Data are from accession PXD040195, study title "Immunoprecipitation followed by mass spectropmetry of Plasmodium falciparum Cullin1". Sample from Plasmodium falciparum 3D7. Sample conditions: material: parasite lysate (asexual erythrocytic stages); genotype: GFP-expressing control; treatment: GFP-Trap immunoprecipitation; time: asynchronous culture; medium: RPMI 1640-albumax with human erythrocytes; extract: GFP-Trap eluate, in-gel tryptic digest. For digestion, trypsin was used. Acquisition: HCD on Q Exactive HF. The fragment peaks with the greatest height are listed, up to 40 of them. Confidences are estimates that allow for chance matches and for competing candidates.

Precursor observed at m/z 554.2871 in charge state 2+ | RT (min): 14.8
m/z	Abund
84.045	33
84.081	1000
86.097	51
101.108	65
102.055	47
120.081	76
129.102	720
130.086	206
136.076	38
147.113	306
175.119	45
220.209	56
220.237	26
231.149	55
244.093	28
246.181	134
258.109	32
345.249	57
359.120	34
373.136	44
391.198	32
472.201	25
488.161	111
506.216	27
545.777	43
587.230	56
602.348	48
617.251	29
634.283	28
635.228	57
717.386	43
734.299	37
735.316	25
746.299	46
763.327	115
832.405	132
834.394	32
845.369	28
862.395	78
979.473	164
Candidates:
#1 KFDDQEVVK: high, 99%
Backbone bonds with an ion: 8 of 8
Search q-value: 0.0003
Species: Plasmodium falciparum
Observed mass: 1106.560 Da
Order not shown by the fragments: none
Fragment ions: immonium E-H2O at 84.045, immonium K-NH3 at 84.081, a1 at 101.108, immonium E at 102.055, immonium F at 120.081, y1-H2O at 129.102, y1-NH3 at 130.086, y1 at 147.113, y2 at 246.181, y3 at 345.249, internal DDQ at 359.120, internal DQE at 373.136, b3 at 391.198, internal DQEV at 472.201, internal DDQE at 488.161, precursor-NH3^2 at 545.777, y5 at 602.348, b5-NH3 at 617.251, b5 at 634.283, b6-NH3 at 746.299, b6 at 763.327, y7 at 832.405, a7 at 834.394, b7-NH3 at 845.369, b7 at 862.395, y8 at 979.473